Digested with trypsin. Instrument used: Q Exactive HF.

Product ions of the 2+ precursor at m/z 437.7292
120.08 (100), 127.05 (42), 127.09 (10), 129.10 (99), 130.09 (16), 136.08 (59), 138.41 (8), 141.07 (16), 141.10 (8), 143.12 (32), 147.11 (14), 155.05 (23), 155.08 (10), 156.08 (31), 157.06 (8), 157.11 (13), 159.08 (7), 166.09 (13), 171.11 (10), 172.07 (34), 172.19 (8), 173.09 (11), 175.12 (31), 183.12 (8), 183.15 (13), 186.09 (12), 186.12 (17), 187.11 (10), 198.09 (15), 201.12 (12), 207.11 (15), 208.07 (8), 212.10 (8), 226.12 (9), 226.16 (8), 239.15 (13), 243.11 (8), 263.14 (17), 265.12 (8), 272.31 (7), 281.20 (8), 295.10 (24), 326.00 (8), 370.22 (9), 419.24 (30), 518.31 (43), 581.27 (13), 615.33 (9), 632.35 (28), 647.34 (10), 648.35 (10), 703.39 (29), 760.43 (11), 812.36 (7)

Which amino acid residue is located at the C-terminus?
P, proline.

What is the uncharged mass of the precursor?
The m/z less the proton mass (1.00728), all multiplied by 2, is 873.444 Da.

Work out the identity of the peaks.
F immonium 120.08; b2-NH3 155.05; b2 172.07; b3 243.11; y2 263.14; int NVR 370.22; y3 419.24; y4 518.31; y5-NH3 615.33; y5 632.35; y6 703.39

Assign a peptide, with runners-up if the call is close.
GNANVRFP 99%